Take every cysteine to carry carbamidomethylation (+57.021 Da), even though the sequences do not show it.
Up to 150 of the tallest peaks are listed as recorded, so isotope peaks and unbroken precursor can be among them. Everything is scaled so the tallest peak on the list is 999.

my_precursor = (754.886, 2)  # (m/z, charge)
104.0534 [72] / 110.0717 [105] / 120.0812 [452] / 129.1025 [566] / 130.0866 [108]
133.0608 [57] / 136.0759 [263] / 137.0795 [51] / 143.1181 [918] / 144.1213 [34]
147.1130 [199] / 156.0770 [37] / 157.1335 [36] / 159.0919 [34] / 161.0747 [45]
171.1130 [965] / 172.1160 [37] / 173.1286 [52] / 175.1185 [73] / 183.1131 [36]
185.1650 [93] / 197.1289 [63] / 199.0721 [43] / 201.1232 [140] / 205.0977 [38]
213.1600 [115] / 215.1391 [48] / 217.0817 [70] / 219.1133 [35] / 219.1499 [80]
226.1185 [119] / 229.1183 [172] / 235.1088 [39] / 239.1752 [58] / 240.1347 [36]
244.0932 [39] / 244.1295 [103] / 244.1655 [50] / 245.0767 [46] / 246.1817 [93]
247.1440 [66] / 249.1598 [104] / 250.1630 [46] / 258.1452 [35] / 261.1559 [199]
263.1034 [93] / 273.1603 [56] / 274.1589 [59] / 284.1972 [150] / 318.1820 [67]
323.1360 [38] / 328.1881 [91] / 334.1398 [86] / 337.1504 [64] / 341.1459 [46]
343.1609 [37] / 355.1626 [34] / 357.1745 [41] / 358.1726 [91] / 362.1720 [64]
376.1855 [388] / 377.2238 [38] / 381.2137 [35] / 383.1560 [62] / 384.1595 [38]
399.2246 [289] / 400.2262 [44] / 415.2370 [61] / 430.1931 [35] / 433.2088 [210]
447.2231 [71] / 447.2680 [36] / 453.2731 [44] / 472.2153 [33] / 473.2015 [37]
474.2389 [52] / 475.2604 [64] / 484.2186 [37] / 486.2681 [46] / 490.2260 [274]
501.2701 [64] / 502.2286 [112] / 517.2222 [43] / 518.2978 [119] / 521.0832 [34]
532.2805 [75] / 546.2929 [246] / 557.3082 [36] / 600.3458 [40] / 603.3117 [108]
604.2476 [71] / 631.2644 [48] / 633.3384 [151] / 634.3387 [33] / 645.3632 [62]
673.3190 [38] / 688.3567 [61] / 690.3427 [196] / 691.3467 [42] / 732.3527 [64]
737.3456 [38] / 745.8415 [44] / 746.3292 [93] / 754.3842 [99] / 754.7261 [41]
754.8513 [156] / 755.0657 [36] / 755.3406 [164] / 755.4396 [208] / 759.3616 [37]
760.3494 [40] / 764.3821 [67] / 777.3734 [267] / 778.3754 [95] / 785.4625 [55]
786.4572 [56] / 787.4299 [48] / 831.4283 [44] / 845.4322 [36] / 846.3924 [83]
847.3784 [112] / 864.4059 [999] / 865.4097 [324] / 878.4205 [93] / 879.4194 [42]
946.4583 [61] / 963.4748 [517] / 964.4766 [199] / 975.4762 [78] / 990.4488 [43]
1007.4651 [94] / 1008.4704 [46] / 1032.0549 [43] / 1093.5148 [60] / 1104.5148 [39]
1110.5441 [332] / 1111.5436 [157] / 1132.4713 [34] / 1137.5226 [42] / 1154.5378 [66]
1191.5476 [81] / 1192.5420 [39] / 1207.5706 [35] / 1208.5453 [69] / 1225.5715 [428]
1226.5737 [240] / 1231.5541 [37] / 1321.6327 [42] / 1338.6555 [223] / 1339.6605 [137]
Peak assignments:
120.0812: Imm-F
133.0608: y1
143.1181: a2
144.1213: a2 isotope
171.1130: b2
172.1160: b2 isotope
173.1286: int(SL-CO)
183.1131: int(SL-H2O)
185.1650: int(VL-CO)
201.1232: int(SL)
213.1600: int(VL)
219.1499: int(FV-CO)
229.1183: int(LD)
235.1088: int(DF-CO)
244.1295: y2-NH3
247.1440: int(FV)
261.1559: y2
263.1034: int(DF)
284.1972: b3
328.1881: int(VLD)
343.1609: int(LND)
358.1726: y3-H2O
362.1720: int(DFV)
376.1855: y3
381.2137: b4-H2O
399.2246: b4
400.2262: b4 isotope
430.1931: int(SLND)
472.2153: y4-H2O
473.2015: y4-NH3
475.2604: int(VLDF)
490.2260: y4
518.2978: a5
546.2929: b5
603.3117: y5
645.3632: b6
673.3190: y6-NH3
690.3427: y6
691.3467: y6 isotope
759.3616: y7-H2O
760.3494: y7-NH3
777.3734: y7
778.3754: y7 isotope
846.3924: y8-H2O
847.3784: y8-NH3
864.4059: y8
865.4097: y8 isotope
963.4748: y9
964.4766: y9 isotope
1093.5148: y10-NH3
1110.5441: y10
1111.5436: y10 isotope
1207.5706: y11-H2O
1208.5453: y11-NH3
1225.5715: y11
1226.5737: y11 isotope
1321.6327: y12-NH3
1338.6555: y12
1339.6605: y12 isotope
Assignment: AVLDFVSSSLNDKN
Reliability: very high
Theoretical neutral mass: 1507.7518 Da; Matched intensity: 62%; Cleavages seen: 12 of 13; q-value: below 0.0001; Taxon: Photorhabdus laumondii; Residues the ladder does not order: A1-V2

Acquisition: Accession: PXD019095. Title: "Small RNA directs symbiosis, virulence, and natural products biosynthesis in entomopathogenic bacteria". In terms of species, the sample is from Photorhabdus laumondii. The proteins had been digested by trypsin. Instrument of acquisition: Q Exactive.